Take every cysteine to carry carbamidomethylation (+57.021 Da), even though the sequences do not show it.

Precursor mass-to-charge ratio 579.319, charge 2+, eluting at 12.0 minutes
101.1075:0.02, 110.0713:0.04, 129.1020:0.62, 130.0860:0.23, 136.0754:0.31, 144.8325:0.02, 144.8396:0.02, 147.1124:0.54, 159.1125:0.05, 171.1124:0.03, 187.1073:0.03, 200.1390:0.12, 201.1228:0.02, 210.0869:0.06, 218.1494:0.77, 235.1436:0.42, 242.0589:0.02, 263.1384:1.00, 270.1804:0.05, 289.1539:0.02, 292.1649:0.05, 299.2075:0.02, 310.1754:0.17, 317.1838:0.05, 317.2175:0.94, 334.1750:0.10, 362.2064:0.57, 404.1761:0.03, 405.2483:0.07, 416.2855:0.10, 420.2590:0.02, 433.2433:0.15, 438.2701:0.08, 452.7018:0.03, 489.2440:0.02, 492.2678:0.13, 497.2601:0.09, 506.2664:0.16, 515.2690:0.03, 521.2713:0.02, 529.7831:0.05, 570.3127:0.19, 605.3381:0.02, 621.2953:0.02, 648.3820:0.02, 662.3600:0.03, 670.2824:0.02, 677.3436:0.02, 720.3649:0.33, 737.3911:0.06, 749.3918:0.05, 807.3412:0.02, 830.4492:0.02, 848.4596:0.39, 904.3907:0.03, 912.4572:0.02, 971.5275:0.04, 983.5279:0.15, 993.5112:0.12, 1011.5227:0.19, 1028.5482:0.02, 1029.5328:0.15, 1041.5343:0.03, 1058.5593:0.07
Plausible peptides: {"VSYRVDKYK": "99%"}
Share of listed intensity explained: 43%; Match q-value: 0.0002; From protein: Titin (TTN, Q8WZ42); Protein's organism: Homo sapiens
Peak assignments: 101.11: Imm-K; 129.10: y1-18; 130.09: y1-17; 136.08: Imm-Y; 147.11: y1; 159.11: a2; 187.11: b2; 292.16: y2-18; 310.18: y2; 420.26: y3-18; 438.27: y3; 489.24: b4-17; 497.26: b8-18^2+; 506.27: b4; 521.27: y8-17^2+; 529.78: y8^2+; 570.31: p-18^2+; 605.34: b5; 720.36: b6; 830.45: b7-18; 848.46: b7; 971.53: y7; 983.53: a8; 993.51: b8-18; 1011.52: b8; 1041.53: y8-17; 1058.56: y8

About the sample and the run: The sample is from Homo sapiens. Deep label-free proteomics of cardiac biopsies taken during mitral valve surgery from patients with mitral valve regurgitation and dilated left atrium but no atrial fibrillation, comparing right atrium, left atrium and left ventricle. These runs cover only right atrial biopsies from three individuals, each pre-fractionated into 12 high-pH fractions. The protein sample was treated with trypsin for digestion. Which instrument and fragmentation? Q Exactive and HCD.